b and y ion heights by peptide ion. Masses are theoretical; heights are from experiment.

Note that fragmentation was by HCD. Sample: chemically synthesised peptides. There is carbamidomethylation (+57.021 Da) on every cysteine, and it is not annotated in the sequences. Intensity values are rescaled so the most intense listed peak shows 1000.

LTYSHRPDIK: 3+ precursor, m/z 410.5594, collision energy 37
147.113: 1000 = y1
215.139: 130 = b2
260.197: 942 = y2
375.224: 29 = y3
383.222: 101 = y6(2+)
426.738: 145 = y7(2+)
472.277: 174 = y4
508.270: 72 = y8(2+)
558.793: 43 = y9(2+)
628.378: 174 = y5
765.437: 217 = y6
852.469: 551 = y7
1015.532: 29 = y8

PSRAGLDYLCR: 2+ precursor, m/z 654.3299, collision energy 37
175.119: 450 = y1
185.092: 90 = b2
335.150: 100 = y2
341.193: 180 = b3
349.185: 140 = b7(2+)
412.230: 30 = b4
430.717: 50 = b8(2+)
448.234: 60 = y3
469.252: 30 = b5
487.259: 10 = b9(2+)
562.287: 90 = y9(2+)
567.274: 20 = b10(2+)
582.336: 60 = b6
605.803: 70 = y10(2+)
611.297: 990 = y4
697.363: 1000 = b7
726.324: 130 = y5
839.408: 50 = y6
860.426: 250 = b8
896.429: 230 = y7
967.467: 360 = y8
973.510: 140 = b9
1133.541: 40 = b10

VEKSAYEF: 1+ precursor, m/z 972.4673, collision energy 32
229.118: 450 = b2
295.129: 130 = y2
357.213: 490 = b3
444.245: 920 = b4
515.282: 1000 = b5
678.346: 700 = b6
744.356: 660 = y6
807.388: 410 = b7

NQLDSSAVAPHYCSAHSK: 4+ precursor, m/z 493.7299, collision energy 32
147.113: 50 = y1
234.145: 160 = y2
243.109: 290 = b2
330.480: 20 = y8(3+)
356.193: 120 = b3
362.831: 60 = y9(3+)
371.204: 60 = y3
386.510: 30 = y10(3+)
442.241: 20 = y4
471.220: 100 = b4
495.217: 620 = y8(2+)
529.273: 40 = y5
543.743: 1000 = y9(2+)
558.252: 40 = b5
579.261: 450 = y10(2+)
580.258: 40 = b16(3+)
609.269: 80 = b17(3+)
628.796: 330 = y11(2+)
645.284: 40 = b6
664.314: 190 = y12(2+)
689.304: 130 = y6
707.830: 70 = y13(2+)
716.321: 60 = b7
751.346: 40 = y14(2+)
808.860: 30 = y15(2+)
852.367: 260 = y7
989.426: 70 = y8
1086.479: 120 = y9
1157.516: 30 = y10

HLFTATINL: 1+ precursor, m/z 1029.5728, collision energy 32
251.150: 1000 = b2
398.219: 390 = b3
499.266: 240 = b4
570.303: 360 = b5
671.351: 350 = b6
784.435: 290 = b7
898.478: 200 = b8

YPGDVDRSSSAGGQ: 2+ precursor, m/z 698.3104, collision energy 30
147.076: 340 = y1
204.098: 180 = y2
261.119: 280 = y3
318.145: 70 = b3
332.156: 90 = y4
433.172: 90 = b4
616.779: 1000 = y13(2+)
625.276: 80 = b13(2+)
749.354: 100 = y8
803.368: 50 = b7
864.381: 120 = y9
963.449: 130 = y10
1064.464: 50 = b10
1078.476: 80 = y11
1135.497: 450 = y12
1192.523: 80 = b12
1232.550: 110 = y13
1249.544: 130 = b13

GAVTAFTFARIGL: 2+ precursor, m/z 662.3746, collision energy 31
129.066: 30 = b2
132.102: 90 = y1
189.123: 70 = y2
228.134: 240 = b3
302.207: 30 = y3
329.182: 240 = b4
400.219: 150 = b5
458.309: 150 = y4
462.769: 30 = y8(2+)
529.346: 250 = y5
547.287: 70 = b6
596.827: 10 = b12(2+)
648.335: 20 = b7
676.414: 400 = y6
777.462: 690 = y7
795.404: 40 = b8
924.530: 1000 = y8
995.567: 470 = y9
1022.542: 90 = b10
1096.615: 420 = y10
1135.626: 30 = b11

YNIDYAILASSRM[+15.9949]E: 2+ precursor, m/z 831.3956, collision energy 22
278.114: 630 = b2
295.096: 170 = y2
391.198: 170 = b3
451.197: 120 = y3
506.225: 270 = b4
538.229: 270 = y4
625.261: 800 = y5
669.288: 170 = b5
684.351: 30 = b12(2+)
692.842: 60 = y12(2+)
696.298: 930 = y6
740.325: 330 = b6
749.864: 10 = y13(2+)
757.869: 90 = b13(2+)
809.382: 1000 = y7
853.409: 370 = b7
922.466: 460 = y8
966.493: 200 = b8
993.503: 390 = y9
1037.530: 170 = b9
1124.562: 50 = b10
1156.567: 180 = y10
1271.594: 260 = y11
1367.695: 80 = b12
1384.678: 110 = y12
1498.721: 10 = y13

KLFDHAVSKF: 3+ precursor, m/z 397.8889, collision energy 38
166.086: 1000 = y1
242.186: 37 = b2
294.181: 296 = y2
321.174: 222 = b5(2+)
344.692: 111 = y6(2+)
356.692: 37 = b6(2+)
381.213: 296 = y3
402.206: 74 = y7(2+)
480.282: 111 = y4
504.282: 222 = b4
551.319: 111 = y5
641.341: 111 = b5
688.378: 37 = y6
712.378: 37 = b6
803.405: 74 = y7